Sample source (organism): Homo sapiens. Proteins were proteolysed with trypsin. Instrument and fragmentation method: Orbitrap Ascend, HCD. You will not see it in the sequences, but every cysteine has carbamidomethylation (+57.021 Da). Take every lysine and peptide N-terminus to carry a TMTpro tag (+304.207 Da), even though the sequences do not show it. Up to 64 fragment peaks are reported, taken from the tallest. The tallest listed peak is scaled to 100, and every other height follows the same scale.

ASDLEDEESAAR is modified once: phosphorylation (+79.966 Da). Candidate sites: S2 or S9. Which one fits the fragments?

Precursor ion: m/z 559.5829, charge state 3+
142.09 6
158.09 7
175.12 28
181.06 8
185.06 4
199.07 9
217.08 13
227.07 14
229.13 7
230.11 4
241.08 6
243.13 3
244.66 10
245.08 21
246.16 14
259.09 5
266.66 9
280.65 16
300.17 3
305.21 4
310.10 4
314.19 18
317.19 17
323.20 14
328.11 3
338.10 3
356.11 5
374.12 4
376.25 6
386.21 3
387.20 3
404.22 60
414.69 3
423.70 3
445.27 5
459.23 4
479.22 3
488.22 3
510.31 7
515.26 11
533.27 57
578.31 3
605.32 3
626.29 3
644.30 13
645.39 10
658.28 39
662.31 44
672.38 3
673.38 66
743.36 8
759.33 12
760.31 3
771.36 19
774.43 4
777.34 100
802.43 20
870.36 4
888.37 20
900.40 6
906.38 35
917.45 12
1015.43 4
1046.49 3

On the basis of y4 at 404.22, y5 at 533.27 and y7 at 777.34, the site that fits is S2, not S9. The modification sits at S2, so the peptide is AS(ph)DLEDEESAAR.

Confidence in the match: 99%
Matched peaks:
| m/z | ion |
|---|---|
| 158.09 | y1-NH3 |
| 175.12 | y1 |
| 199.07 | int ES-H2O |
| 217.08 | int ES |
| 227.07 | int ED-H2O |
| 229.13 | y2-NH3 |
| 230.11 | int SAA |
| 241.08 | int EE-H2O |
| 243.13 | int LE |
| 245.08 | int ED |
| 246.16 | y2 |
| 259.09 | int EE |
| 300.17 | y3-NH3 |
| 305.21 | whole tag |
| 317.19 | y3 |
| 356.11 | int EDE-H2O |
| 374.12 | int EDE |
| 376.25 | b1 |
| 386.21 | y4-H2O |
| 387.20 | y4-NH3 |
| 404.22 | y4 |
| 445.27 | b2-H3PO4 |
| 515.26 | a2 |
| 533.27 | y5 |
| 644.30 | y6-H2O |
| 658.28 | b3 |
| 662.31 | y6 |
| 673.38 | b4-H3PO4 |
| 743.36 | a4 |
| 759.33 | y7-H2O |
| 760.31 | y7-NH3 |
| 771.36 | b4 |
| 777.34 | y7 |
| 802.43 | b5-H3PO4 |
| 888.37 | y8-H2O |
| 900.40 | b5 |
| 906.38 | y8 |
| 917.45 | b6-H3PO4 |
| 1015.43 | b6 |
| 1046.49 | b7-H3PO4 |